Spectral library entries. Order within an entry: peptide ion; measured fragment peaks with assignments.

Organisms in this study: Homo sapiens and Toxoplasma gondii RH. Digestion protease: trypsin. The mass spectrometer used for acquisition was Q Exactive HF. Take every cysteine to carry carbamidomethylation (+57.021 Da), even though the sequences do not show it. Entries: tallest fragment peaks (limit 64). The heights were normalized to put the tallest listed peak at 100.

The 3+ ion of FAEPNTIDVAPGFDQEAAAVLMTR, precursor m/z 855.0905
(295.141,5) int(PNT-H2O);
(313.152,7) int(PNT);
(402.247,7);
(407.210,8) y3;
(417.178,18) int(PGFD);
(434.205,4);
(515.332,7);
(520.293,18) y4;
(523.249,6);
(541.266,18) int(PNTID);
(545.236,11) int(PGFDQ);
(619.363,20) y5;
(628.415,7);
(640.327,5) int(PNTIDV);
(656.250,5);
(660.299,5) b6;
(674.281,15) int(PGFDQE);
(690.399,39) y6;
(693.357,4);
(711.368,8);
(715.449,31);
(744.372,7) y14-H2O^2;
(745.314,13);
(753.376,28) y14^2;
(755.367,6) b7-H2O;
(761.435,51) y7;
(773.378,7) b7;
(782.392,12) y22^3;
(787.383,10);
(788.887,4) y15^2;
(814.909,14);
(816.350,9);
(823.915,38);
(828.532,30);
(832.474,80) y8;
(840.413,4);
(846.910,14);
(888.407,12) b8;
(911.458,7);
(943.479,6) y18-H2O^2;
(953.972,5);
(959.433,6);
(961.516,52) y9;
(969.465,5) b9-H2O;
(987.478,11) b9;
(991.599,45);
(1009.508,16);
(1011.513,6);
(1040.501,13) b10-H2O;
(1058.519,14) b10;
(1072.549,23) y10-NH3;
(1089.576,46) y10;
(1106.624,64);
(1111.530,4);
(1121.616,4);
(1204.604,49) y11;
(1217.650,9);
(1235.667,65);
(1306.699,100);
(1351.669,18) y12;
(1408.681,35) y13;
(1466.732,56);
(1505.750,50) y14;
(1563.785,15)
Conf.: very high, 99%

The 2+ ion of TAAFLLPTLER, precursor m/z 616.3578
(120.081,8) imm. F;
(129.103,4);
(136.076,6);
(145.097,5) a2;
(173.093,9) b2;
(175.120,9) y1;
(191.119,2) int(AF-CO);
(219.114,4) int(AF);
(233.166,3);
(235.108,11);
(244.130,12) b3;
(247.075,3);
(263.103,7);
(290.152,3) int(AAF);
(302.152,2);
(304.163,8) y2;
(312.193,4) int(LPT);
(332.197,3) int(AFL);
(363.205,4) a4;
(373.187,3) b4-H2O;
(376.190,3);
(386.205,4);
(391.197,3) b4;
(400.220,2) y3-NH3;
(413.251,3);
(418.271,3);
(441.243,6);
(458.266,6);
(486.273,4) b5-H2O;
(504.278,3) b5;
(512.282,4);
(521.664,3);
(535.226,3);
(555.321,8);
(558.294,3);
(560.346,4);
(571.329,3);
(593.407,5);
(598.319,21) y5-NH3;
(598.902,12);
(625.366,4);
(661.394,5);
(687.380,5);
(700.056,7);
(701.422,6);
(711.406,4) y6-NH3;
(718.430,18);
(728.431,100) y6;
(743.401,6);
(750.305,8);
(771.748,11);
(772.422,10);
(782.466,55);
(787.466,15);
(826.104,11);
(826.448,10);
(826.765,10);
(841.517,94) y7;
(858.507,15);
(864.112,11);
(864.438,10);
(960.544,19);
(988.586,89) y8;
(1059.622,71) y9
Conf.: very high, 99%

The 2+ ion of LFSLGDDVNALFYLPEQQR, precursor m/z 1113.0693
(120.081,1) imm. F;
(129.102,1);
(175.119,1) y1;
(233.166,3) a2;
(261.160,3) b2;
(330.182,5) b3-H2O;
(331.125,2);
(348.192,3) b3;
(355.162,1) int(PEQ);
(367.200,1);
(385.207,3);
(387.149,1) int(GDDV);
(401.170,1) int(LGDD);
(414.208,1) y3-NH3;
(427.167,3);
(431.237,3) y3;
(444.214,2);
(474.270,2);
(484.279,2);
(488.200,3);
(502.232,2);
(560.276,2) y4;
(569.257,2);
(572.233,3);
(575.249,2);
(583.347,2);
(640.305,11) y5-NH3;
(643.293,2);
(657.334,72) y5;
(682.350,3);
(704.373,2);
(724.338,3);
(753.384,7) y6-NH3;
(770.416,38) y6;
(787.417,3);
(801.415,3);
(807.371,3);
(916.457,3) y7-NH3;
(933.481,49) y7;
(1042.578,8);
(1080.549,100) y8;
(1193.633,71) y9;
(1264.670,37) y10;
(1378.718,75) y11;
(1477.779,28) y12;
(1764.844,41) y15
Conf.: very high, 99%

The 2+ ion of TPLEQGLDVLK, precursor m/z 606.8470
(175.119,5);
(187.145,11);
(215.139,5);
(228.135,11);
(299.172,9);
(316.152,3);
(327.204,6);
(337.189,3);
(373.257,4);
(374.183,9);
(486.240,10);
(496.238,3);
(517.303,4);
(523.321,3);
(550.233,8);
(556.325,18) y10^2;
(559.322,12);
(588.341,7);
(591.306,6);
(609.340,17);
(615.280,12);
(619.302,5);
(628.374,6);
(644.403,13) y6;
(649.312,17);
(658.390,21);
(679.285,8);
(699.409,5);
(701.391,8);
(718.411,25);
(720.343,15);
(726.317,4);
(729.420,11);
(744.331,4);
(747.364,12);
(753.373,11);
(755.433,18) y7-NH3;
(760.434,13);
(772.446,11) y7;
(786.448,100);
(800.463,22);
(808.337,7);
(817.481,17);
(854.422,18) b8;
(858.371,6);
(860.458,3);
(863.378,3);
(872.466,3);
(883.491,10) y8-H2O;
(888.485,14);
(899.529,10);
(901.501,43) y8;
(905.338,4);
(917.490,56);
(922.375,5);
(933.468,4);
(938.507,4);
(946.517,8);
(969.399,8);
(988.534,59);
(1003.543,85);
(1014.588,41) y9;
(1102.553,13);
(1118.460,14)
Conf.: very high, 99%

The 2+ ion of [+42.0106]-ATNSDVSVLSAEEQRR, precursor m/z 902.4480
(175.119,3) y1;
(216.098,1) int(TN);
(311.135,2) b3-H2O;
(317.110,1) int(NSD);
(329.146,3) b3;
(401.133,4);
(416.178,5) b4;
(418.158,5) int(TNSD);
(442.253,1) y3-NH3;
(459.281,5) y3;
(494.763,3) y8^2;
(513.192,9) b5-H2O;
(517.229,1);
(531.206,12) b5;
(544.297,3) y9^2;
(571.299,4) y4-NH3;
(587.814,5) y10^2;
(588.318,10) y4;
(628.342,5) y11-H2O^2;
(630.273,10) b6;
(637.348,100) y11^2;
(642.340,5);
(685.854,4) y12-H2O^2;
(694.860,3) y12^2;
(699.299,10) b7-H2O;
(717.316,5);
(719.342,3);
(738.373,8) y13^2;
(771.377,10) y6-NH3;
(795.398,8) y14^2;
(798.364,10) b8-H2O;
(815.405,5);
(836.917,4) y15-H2O^2;
(840.398,3);
(845.925,13) y15^2;
(858.409,36) y7-NH3;
(871.929,8);
(875.434,12) y7;
(880.443,18);
(884.933,10);
(887.443,5);
(893.440,78) parent-H2O^2;
(928.479,7);
(953.472,6);
(971.495,43) y8-NH3;
(988.519,13) y8;
(1000.506,8);
(1070.565,14) y9-NH3;
(1114.583,7);
(1157.593,57) y10-NH3;
(1174.616,19) y10;
(1256.651,11) y11-NH3;
(1647.801,43)
Conf.: very high, 99%